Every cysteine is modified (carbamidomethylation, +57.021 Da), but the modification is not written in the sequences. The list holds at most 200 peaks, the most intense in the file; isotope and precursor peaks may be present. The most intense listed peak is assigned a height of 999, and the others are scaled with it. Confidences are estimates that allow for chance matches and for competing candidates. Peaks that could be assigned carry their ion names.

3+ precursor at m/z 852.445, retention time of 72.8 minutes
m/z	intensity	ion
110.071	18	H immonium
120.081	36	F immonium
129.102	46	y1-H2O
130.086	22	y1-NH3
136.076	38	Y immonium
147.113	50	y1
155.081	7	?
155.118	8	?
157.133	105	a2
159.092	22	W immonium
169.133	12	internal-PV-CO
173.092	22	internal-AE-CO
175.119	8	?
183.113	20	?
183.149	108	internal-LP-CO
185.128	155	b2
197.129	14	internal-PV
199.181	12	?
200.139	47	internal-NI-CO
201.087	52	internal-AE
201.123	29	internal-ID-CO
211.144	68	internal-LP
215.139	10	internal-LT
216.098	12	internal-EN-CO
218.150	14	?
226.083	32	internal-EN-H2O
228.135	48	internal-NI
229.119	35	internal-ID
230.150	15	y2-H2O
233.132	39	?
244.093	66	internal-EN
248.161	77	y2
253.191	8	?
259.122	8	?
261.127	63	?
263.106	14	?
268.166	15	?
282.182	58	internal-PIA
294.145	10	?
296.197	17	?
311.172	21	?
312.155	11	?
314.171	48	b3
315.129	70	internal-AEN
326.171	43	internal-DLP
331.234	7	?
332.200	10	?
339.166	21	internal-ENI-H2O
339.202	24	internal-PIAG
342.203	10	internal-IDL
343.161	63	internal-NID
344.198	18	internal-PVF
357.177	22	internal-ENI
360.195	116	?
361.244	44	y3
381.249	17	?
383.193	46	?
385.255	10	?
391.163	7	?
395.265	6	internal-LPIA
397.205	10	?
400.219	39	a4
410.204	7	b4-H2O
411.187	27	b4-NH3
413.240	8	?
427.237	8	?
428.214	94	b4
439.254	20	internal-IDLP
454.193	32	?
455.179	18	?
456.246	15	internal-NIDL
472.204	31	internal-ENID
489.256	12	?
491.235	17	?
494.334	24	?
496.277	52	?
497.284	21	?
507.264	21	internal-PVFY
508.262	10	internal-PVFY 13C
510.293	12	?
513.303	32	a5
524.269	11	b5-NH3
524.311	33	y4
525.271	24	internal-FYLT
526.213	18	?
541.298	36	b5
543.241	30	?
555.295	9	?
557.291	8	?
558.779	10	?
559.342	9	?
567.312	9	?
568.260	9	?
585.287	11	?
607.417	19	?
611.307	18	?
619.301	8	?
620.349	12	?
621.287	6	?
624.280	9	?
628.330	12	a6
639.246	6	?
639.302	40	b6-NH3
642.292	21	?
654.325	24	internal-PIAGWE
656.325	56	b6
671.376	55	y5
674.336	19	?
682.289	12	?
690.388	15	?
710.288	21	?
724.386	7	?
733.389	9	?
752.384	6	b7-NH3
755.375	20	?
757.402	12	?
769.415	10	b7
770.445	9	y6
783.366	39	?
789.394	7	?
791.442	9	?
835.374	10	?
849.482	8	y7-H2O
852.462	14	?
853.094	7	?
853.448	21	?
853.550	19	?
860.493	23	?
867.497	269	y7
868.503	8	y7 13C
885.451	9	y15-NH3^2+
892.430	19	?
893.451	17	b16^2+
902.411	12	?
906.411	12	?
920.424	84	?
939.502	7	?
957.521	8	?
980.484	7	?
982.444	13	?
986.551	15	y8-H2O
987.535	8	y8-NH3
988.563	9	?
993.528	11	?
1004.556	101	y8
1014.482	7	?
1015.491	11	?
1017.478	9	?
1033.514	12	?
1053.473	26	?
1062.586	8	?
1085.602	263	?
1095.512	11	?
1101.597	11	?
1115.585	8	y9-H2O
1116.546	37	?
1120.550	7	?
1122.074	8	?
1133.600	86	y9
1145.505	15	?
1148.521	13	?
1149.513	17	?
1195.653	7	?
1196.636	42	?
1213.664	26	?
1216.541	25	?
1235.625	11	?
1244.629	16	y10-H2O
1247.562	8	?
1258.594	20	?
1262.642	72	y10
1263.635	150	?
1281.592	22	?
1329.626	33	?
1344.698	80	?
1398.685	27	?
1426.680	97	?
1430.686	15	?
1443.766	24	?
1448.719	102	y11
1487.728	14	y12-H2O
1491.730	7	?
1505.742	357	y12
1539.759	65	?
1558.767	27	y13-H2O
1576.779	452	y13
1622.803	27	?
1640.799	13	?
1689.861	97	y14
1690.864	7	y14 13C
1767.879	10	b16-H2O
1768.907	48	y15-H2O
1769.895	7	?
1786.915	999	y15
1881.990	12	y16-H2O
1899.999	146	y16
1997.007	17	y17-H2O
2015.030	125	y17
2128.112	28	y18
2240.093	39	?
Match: IAENIDLPIAGWEEHPVFYLTK
Conf.: 0.99
Modified residues: none; Elemental formula: C121H179N27O34; Calculated monoisotopic mass: 2554.3108 Da; Explained intensity: 67%; Cleavages seen: 20 of 21; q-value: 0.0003
Probably mixed in: M[Oxidation]LVMQPQGLMDIIAK, 2+, precursor 852.45. Ions: 218.15 -> y2; 261.13 -> b2; 331.23 -> y3; 360.20 -> b3; 491.24 -> b4; 559.34 -> y5; 690.39 -> y6; 860.49 -> y8; 1085.60 -> y10; 1213.66 -> y11; 1344.70 -> y12; 1443.77 -> y13

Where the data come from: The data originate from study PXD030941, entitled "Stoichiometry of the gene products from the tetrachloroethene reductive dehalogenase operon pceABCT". The digesting enzyme was trypsin. These spectra were measured on Orbitrap Exploris 480.